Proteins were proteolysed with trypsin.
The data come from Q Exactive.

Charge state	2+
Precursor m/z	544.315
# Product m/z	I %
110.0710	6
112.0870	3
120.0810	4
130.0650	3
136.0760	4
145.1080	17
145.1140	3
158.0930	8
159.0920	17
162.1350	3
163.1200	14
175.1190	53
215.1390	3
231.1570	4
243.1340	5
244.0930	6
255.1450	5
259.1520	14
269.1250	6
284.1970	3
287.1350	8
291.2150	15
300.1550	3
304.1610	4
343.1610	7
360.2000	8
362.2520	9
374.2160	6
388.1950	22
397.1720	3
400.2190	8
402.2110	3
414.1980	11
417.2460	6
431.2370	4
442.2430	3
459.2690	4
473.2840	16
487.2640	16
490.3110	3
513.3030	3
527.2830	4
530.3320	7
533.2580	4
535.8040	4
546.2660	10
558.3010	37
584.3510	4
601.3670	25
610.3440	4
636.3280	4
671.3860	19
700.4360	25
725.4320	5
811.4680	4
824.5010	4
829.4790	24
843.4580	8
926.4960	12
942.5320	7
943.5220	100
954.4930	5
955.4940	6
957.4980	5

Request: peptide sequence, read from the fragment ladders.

A precursor at m/z 544.315 with charge 2+ means a neutral mass of 1086.615 Da.

We read the y series from the C-terminus, starting from water plus a proton (19.018):
y1 175.1190: +156.1012 = R
y2 304.1610: +129.0420 = E
y3 417.2460: +113.0850 = L/I
y4 530.3320: +113.0860 = L/I
y5 601.3670: +71.0350 = A
y6 700.4360: +99.0690 = V
y7 829.4790: +129.0430 = E
Subtracting the last y ion from MH+: 258.14 = N with the terminal +144.10

b-ion ladder, read starting at the N-terminus, from a single proton (1.007):
b1 259.1520: +258.1447 = N with the terminal +144.10
b2 388.1950: +129.0430 = E
b3 487.2640: +99.0690 = V
b4 558.3010: +71.0370 = A
b5 671.3860: +113.0850 = L/I
Final b -> MH+ less water: 398.23 = a stretch that the mass alone does not identify

The sequence assigned to this spectrum is (itraq4)-NEVALLER, and its computed mass is 1086.616 Da. Caveat: nothing in these steps tells L from I.

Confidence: very high
Explained peaks: 175.1190: y1 | 558.3010: b4 | 700.4360: y6 | 601.3670: y5 | 829.4790: y7 | 388.1950: b2 | 671.3860: b5 | 145.1080: intact tag | 487.2640: b3 | 259.1520: b1 | 158.0930: y1-NH3 | 360.2000: a2 | 400.2190: y3-NH3 | 287.1350: y2-NH3 | 530.3320: y4 | 417.2460: y3 | 243.1340: int(LE) | 231.1570: a1 | 459.2690: a3 | 304.1610: y2 | 535.8040: p-NH3^2 | 811.4680: y7-H2O | 513.3030: y4-NH3 | 300.1550: int(EVA) | 112.0870: imm(R-NH3) | 284.1970: int(VAL) | 215.1390: int(LE-CO)